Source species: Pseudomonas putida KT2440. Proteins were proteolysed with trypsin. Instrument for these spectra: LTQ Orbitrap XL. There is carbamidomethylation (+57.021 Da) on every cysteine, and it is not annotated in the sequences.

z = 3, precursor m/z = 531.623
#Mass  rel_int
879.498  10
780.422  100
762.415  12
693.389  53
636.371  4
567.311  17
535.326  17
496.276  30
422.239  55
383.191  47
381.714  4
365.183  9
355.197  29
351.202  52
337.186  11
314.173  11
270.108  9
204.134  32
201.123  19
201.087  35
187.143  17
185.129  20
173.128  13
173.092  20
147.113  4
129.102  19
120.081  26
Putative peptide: EASILAEVSGTIAFGK [secure]
Share of listed intensity explained: 90%
Fragment annotation: 147.11 y1, 204.13 y2, 351.20 y3, 422.24 y4, 535.33 y5, 636.37 y6, 693.39 y7, 780.42 y8, 879.50 y9, 201.09 b2, 129.10 y1-H2O, 762.42 y8-H2O, 381.71 y8-H2O++, 270.11 b3-H2O, 383.19 b4-H2O, 496.28 b5-H2O, 567.31 b6-H2O, 173.09 a2, 173.13 int(SI-CO), 185.13 int(LA), 201.12 int(SI), 314.17 int(LAE), 120.08 imm. F